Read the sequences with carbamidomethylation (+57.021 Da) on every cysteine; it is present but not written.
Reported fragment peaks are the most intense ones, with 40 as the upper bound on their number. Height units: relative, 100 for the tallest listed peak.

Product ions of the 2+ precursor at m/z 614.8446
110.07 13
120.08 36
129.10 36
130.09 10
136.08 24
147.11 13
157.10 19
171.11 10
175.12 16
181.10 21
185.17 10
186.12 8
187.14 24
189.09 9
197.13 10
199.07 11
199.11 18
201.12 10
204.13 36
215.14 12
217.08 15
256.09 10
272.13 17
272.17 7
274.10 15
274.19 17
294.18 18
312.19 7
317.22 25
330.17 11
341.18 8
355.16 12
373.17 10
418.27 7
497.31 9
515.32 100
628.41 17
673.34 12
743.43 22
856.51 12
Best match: VGDTIDIPTIGK
Confidence in the match: 99%
Not ruled out: -
PTMs: none; Calculated mass: 1227.6711 Da; Protein match: Periplasmic binding protein domain-containing protein (HMPREF9195_00529, A0AA87NTS4); Location: 308-319; Precursor neutral mass: 1227.675 Da; Order not shown by the fragments: V1-G2
Peak identities: {"y1": 147.11, "y2": 204.13, "y3": 317.22, "y4": 418.27, "y5": 515.32, "y6": 628.41, "y7": 743.43, "y8": 856.51, "b2": 157.10, "b3": 272.13, "b4": 373.17, "y1-17": 130.09, "y2-18": 186.12, "y5-18": 497.31, "b4-18": 355.16, "a2": 129.10, "internal-IG": 171.11, "internal-PT-18": 181.10, "internal-TI-28": 187.14, "internal-DT-28": 189.09, "internal-TI-18": 197.13, "internal-DT-18": 199.07, "internal-PT": 199.11, "internal-TI": 215.14, "internal-DT": 217.08, "internal-GDT-18": 256.09, "internal-GDT": 274.10, "internal-IPT-18": 294.18, "internal-IPT": 312.19, "internal-DTI": 330.17}

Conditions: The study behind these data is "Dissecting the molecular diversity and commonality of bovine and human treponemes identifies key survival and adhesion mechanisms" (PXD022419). Sample conditions: material: cell pellet. Cleavage enzyme: trypsin. Instrument: Q Exactive.